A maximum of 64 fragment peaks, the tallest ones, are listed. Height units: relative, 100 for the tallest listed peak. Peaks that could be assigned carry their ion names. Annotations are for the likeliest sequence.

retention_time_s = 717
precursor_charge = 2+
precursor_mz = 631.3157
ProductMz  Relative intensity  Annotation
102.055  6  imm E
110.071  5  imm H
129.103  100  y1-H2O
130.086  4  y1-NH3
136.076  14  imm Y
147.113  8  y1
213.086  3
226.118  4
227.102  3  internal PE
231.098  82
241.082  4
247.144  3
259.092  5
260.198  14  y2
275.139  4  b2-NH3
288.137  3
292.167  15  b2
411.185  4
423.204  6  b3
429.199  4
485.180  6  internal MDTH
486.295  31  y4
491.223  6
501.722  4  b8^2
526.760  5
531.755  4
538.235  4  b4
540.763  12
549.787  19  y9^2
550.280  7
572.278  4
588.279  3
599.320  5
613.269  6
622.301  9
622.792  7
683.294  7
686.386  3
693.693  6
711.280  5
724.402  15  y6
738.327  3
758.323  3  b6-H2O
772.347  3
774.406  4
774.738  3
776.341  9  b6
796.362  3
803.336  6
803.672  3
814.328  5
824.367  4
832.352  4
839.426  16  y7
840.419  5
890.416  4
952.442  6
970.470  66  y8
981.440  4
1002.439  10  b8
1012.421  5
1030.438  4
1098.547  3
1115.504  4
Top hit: YKMDTHPEIK
How sure: probable
Explained intensity: 57%
Backbone bonds with an ion: 7 of 9
Protein: Heterodisulfide reductase subunit B (SAMN02745219_00973, A0A1M6DMQ0)
Residues: 90-99
Neutral mass: 1260.617 Da
Order not shown by the fragments: T5-H6, P7-E8

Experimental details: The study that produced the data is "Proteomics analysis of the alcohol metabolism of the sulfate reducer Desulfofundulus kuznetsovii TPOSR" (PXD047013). Species of origin: Desulfofundulus sp. TPOSR. Recorded for this sample: strain: TPOSR (DSM 110707); genome: GCF_011393055.1; material: cells; treatment: methanol (20 mM) as electron donor; time: mid-exponential phase. The digest was prepared with trypsin. Setup: Orbitrap Exploris 480, HCD.